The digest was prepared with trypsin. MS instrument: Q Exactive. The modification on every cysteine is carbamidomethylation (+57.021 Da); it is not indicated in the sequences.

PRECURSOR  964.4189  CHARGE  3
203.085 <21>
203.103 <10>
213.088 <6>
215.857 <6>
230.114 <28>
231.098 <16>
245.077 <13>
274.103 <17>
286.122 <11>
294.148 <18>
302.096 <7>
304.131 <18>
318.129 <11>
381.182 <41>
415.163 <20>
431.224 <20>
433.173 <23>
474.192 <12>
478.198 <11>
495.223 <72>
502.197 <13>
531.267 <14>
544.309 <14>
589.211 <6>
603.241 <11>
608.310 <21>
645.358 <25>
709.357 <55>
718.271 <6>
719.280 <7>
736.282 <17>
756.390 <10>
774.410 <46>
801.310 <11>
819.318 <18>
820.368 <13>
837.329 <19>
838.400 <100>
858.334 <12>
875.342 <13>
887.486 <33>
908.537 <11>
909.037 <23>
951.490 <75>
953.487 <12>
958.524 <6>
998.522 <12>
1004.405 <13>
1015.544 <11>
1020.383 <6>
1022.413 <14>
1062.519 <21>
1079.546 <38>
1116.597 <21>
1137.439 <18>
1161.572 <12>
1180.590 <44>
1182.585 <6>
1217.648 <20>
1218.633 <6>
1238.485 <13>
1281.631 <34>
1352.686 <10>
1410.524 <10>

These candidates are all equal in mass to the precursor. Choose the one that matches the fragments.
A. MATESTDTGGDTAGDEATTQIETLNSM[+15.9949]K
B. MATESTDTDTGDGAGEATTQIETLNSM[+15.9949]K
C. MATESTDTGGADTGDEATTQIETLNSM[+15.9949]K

C, sequence MATESTDTGGADTGDEATTQIETLNSM[+15.9949]K. Matching b and y ions: 18 for A, 17 for B and 20 for C.

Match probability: 99%
Peak assignments:
203.09	b2+
203.10	int TT
213.09	int TE-H2O
230.11	int TQ
231.10	int TE
245.08	int DE
274.10	int DTG
286.12	b3-H2O+
294.15	y2+
302.10	int GDE
304.13	b3+
318.13	int TES
381.18	y3+
415.16	b4-H2O+
431.22	y4-CH4SO+
433.17	b4+
478.20	y4-NH3+
495.22	y4+
502.20	b5-H2O+
531.27	y9-H2O++
544.31	y5-CH4SO+
603.24	b6-H2O+
608.31	y5+
645.36	y6-CH4SO+
709.36	y6+
718.27	b7-H2O+
736.28	b7+
819.32	b8-H2O+
837.33	b8+
838.40	y7+
887.49	y8-CH4SO+
951.49	y8+
1004.41	b11-H2O+
1015.54	y9-CH4SO+
1022.41	b11+
1062.52	y9-NH3+
1079.55	y9+
1116.60	y10-CH4SO+
1137.44	b12+
1180.59	y10+
1238.49	b13+
1281.63	y11+
1352.69	y12+
1410.52	b15+